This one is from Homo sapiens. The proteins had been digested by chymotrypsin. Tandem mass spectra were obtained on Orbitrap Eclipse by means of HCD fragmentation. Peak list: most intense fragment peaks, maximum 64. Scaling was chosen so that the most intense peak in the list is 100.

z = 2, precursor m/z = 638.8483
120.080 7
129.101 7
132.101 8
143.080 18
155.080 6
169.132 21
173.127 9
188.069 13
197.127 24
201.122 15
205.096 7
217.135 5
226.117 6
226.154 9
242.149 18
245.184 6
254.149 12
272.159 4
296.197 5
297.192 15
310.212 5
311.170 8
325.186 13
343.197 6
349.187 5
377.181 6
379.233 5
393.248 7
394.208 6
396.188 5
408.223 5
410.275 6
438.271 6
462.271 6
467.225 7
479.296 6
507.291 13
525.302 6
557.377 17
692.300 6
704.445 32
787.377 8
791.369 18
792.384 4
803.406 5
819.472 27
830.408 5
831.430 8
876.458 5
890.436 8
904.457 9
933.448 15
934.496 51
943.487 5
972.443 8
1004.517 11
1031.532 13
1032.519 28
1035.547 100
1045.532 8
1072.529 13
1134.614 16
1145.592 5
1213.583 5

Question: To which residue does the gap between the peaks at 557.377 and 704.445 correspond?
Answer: The residue matching the gap of 147.068 is phenylalanine (F), residue mass 147.068.

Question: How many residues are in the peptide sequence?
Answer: Residues: 12.

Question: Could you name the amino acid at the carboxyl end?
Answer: Residue: leucine or isoleucine (L/I).

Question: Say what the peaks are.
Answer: [(132.10, "y1"), (245.18, "y2"), (557.38, "y5"), (704.45, "y6"), (819.47, "y7"), (934.50, "y8"), (1035.55, "y9"), (1134.61, "y10"), (143.08, "b2"), (242.15, "b3"), (343.20, "b4"), (933.45, "b9"), (467.23, "b9++"), (1032.52, "b10"), (1145.59, "b11"), (325.19, "b4-H2O"), (1004.52, "a10"), (173.13, "internal VT-CO"), (201.12, "internal VT"), (254.15, "internal AVT-H2O"), (272.16, "internal AVT"), (120.08, "imm. F")]

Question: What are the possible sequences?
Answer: AAVTDDFGRVIL, confident
Apparently also in the isolation window: SGSDVIRDLEW [z=2] - y1 205.10, y6 831.43, b9 943.49, y8 1045.53, b10 1072.53